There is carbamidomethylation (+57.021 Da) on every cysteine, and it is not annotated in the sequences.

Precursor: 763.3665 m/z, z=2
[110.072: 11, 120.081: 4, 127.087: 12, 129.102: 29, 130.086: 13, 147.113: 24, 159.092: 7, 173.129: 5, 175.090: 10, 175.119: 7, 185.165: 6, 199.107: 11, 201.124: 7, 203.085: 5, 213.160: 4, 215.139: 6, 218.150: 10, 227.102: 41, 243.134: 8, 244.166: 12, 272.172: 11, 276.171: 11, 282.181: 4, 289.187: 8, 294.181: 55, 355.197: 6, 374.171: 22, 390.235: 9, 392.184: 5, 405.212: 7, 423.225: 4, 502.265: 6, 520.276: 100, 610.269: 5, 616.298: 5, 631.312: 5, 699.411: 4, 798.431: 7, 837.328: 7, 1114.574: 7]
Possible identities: {"AMGSTHDHWLTAAK": 0.90}
Molecular formula: C66H100N20O20S
Mass error: +2.7 ppm
Bonds covered: 6 of 13
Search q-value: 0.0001
Protein's organism: Neurospora crassa
Precursor neutral mass: 1524.718 Da
Order taken from the database: A1-M2, G3-H8, W9-L10
Ions assigned: 110.072 [imm H]; 129.102 [y(1)-H2O]; 130.086 [y(1)-NH3]; 147.113 [y(1)]; 159.092 [imm W]; 175.090 [a(2)]; 201.124 [y(2)-NH3]; 203.085 [b(2)]; 218.150 [y(2)]; 289.187 [y(3)]; 390.235 [y(4)]; 610.269 [b(11)-H2O++]; 837.328 [b(8)]

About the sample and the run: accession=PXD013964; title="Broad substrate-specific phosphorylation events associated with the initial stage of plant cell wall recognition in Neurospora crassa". Biological source: Neurospora crassa. Sample conditions: strain: FGSC 2489; genotype: wild type; medium: Vogel's salts, pre-grown on 2% sucrose; treatment: glucomannodextrins; dose: 2 mM; time: 2 minute. Peptides were generated by digestion with trypsin. The data come from Q Exactive.